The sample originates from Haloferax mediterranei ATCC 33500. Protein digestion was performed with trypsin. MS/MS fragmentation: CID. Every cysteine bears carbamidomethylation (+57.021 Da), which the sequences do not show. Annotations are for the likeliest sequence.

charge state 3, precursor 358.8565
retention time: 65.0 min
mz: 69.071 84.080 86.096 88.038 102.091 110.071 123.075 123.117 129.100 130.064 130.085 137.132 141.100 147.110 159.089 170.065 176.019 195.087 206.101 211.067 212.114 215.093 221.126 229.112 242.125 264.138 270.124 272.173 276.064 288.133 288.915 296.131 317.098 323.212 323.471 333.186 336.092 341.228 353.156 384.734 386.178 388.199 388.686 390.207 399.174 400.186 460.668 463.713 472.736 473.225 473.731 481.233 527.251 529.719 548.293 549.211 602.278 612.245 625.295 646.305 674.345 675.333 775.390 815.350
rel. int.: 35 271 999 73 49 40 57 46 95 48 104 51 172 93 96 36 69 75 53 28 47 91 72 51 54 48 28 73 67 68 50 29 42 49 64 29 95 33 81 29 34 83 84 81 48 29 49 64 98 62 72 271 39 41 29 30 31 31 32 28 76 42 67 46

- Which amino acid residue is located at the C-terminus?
  K, lysine.

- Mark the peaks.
  y1 +K	147.11
y2 +W	333.19
y3 +G	390.21
y4^2 +H	264.14
y5 +F	674.35
y6 +T	775.39
y6^2	388.20
y7^2 +W	481.23
b4	548.29
y1-H2O	129.10
y1-NH3	130.09
a2	272.17
HG internal	195.09
WT-H2O internal	270.12
WT internal	288.13
TFH internal	386.18
immonium K-NH3	84.08
immonium L/I	86.10
immonium H	110.07
immonium W	159.09

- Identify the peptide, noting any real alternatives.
  IWTFHGWK, 99%

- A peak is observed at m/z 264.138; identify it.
  m/z 264.138, ion y4^2, the last 4 residues (HGWK), charge 2+.

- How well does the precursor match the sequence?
  Compared with the calculated m/z (358.8555), the error amounts to +2.8 ppm.